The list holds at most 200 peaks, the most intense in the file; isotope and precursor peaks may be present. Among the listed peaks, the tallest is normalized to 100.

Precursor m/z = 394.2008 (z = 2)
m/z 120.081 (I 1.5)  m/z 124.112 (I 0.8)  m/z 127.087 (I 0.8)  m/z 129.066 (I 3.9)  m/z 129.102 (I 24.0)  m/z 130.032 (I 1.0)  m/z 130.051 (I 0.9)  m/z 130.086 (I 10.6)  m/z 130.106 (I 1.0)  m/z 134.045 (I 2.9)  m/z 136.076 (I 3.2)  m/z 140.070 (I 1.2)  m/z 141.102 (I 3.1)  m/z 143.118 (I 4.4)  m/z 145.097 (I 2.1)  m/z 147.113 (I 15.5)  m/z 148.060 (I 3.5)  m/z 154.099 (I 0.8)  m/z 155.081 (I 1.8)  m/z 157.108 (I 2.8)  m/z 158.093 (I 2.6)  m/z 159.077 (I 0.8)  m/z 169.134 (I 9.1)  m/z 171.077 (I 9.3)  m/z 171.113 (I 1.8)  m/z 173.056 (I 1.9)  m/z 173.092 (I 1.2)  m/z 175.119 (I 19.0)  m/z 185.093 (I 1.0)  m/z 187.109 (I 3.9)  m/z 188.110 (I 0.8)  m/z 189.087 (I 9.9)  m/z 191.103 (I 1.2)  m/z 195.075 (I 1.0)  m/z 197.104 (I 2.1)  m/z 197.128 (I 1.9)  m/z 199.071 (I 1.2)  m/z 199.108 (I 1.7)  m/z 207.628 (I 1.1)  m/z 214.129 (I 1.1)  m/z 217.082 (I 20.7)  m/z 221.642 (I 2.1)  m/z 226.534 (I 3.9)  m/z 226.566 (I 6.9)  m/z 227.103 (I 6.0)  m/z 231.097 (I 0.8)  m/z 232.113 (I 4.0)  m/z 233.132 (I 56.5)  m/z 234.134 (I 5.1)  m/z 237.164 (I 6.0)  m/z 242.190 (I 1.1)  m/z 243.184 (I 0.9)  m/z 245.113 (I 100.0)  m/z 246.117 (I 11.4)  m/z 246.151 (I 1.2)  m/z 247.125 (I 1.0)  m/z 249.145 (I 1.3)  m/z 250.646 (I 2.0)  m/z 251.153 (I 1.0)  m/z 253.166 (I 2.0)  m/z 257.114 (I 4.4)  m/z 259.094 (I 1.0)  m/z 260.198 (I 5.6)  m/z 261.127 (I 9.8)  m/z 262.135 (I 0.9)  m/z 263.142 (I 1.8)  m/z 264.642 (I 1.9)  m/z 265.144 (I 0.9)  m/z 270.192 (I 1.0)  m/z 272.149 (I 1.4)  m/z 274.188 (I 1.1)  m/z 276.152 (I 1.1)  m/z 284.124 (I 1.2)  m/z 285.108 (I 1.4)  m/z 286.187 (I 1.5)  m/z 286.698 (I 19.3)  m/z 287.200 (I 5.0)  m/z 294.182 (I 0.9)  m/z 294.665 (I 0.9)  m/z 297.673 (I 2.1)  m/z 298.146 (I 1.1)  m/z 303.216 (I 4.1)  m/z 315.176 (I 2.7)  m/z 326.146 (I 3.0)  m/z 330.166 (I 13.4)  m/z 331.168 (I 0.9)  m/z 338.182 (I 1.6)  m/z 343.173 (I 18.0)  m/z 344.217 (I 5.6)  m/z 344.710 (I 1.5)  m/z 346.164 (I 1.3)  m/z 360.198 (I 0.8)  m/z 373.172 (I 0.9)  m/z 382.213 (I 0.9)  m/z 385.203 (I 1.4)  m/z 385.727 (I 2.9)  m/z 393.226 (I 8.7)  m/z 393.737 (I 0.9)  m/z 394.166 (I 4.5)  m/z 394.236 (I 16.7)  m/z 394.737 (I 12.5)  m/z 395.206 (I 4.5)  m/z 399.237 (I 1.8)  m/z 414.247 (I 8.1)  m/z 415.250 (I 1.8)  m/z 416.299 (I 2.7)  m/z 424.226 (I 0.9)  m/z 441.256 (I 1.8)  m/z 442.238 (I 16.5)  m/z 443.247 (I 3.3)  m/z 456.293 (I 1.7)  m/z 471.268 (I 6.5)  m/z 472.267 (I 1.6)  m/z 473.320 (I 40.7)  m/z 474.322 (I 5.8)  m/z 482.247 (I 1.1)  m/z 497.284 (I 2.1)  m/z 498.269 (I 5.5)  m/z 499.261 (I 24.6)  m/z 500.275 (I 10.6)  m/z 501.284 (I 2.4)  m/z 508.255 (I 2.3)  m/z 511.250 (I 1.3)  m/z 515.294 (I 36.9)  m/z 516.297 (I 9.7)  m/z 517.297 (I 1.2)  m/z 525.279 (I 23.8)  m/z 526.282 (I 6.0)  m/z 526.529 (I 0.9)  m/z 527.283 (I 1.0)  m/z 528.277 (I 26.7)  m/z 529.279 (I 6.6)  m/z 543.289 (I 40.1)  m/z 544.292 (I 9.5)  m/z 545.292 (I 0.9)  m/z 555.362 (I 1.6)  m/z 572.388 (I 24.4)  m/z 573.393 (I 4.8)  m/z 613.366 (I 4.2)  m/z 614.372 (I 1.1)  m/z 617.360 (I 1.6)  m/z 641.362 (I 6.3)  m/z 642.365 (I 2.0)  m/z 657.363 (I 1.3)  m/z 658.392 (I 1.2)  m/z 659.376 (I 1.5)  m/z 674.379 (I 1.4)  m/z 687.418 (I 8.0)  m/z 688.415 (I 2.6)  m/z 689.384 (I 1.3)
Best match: RGEVTPE
Probability: 0.90
PTMs: none | Theoretical neutral mass: 786.3872 Da | Precursor error: -0.2 ppm | Matched intensity: 35% | Bond coverage: 5 of 6 | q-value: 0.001 | From protein: Carbohydrate ABC transporter substrate-binding protein (CBS1_00525, A0ABX5QPJ0) | Protein positions: 414-420 | Taxon: Fervidobacterium changbaicum | Order taken from the database: R1-G2
Matched peaks:
| m/z | ion |
|---|---|
| 245.11 | y2 |
| 543.29 | b5 |
| 515.29 | a5 |
| 525.28 | b5-H2O |
| 343.17 | b3 |
| 442.24 | b4 |
| 330.17 | int. EVT |
| 246.12 | y2 13C |
| 516.30 | a5 13C |
| 544.29 | b5 13C |
| 414.25 | a4 |
| 227.10 | y2-H2O |
| 526.28 | b5-H2O 13C |
| 148.06 | y1 |
| 326.15 | b3-NH3 |
| 315.18 | a3 |
| 197.10 | b2-NH3 |
| 415.25 | a4 13C |
| 263.14 | b5-H2O++ |
| 272.15 | b5++ |
| 346.16 | y3 |
| 517.30 | a5 13C2 |
| 214.13 | b2 |
| 527.28 | b5-H2O 13C2 |
| 424.23 | b4-H2O |
| 545.29 | b5 13C2 |
| 130.05 | y1-H2O |
| 331.17 | int. EVT 13C |

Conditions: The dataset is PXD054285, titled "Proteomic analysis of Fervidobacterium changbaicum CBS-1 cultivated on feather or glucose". The origin of the sample is Fervidobacterium changbaicum. The enzyme used for digestion was trypsin. These spectra were measured on Orbitrap Exploris 480.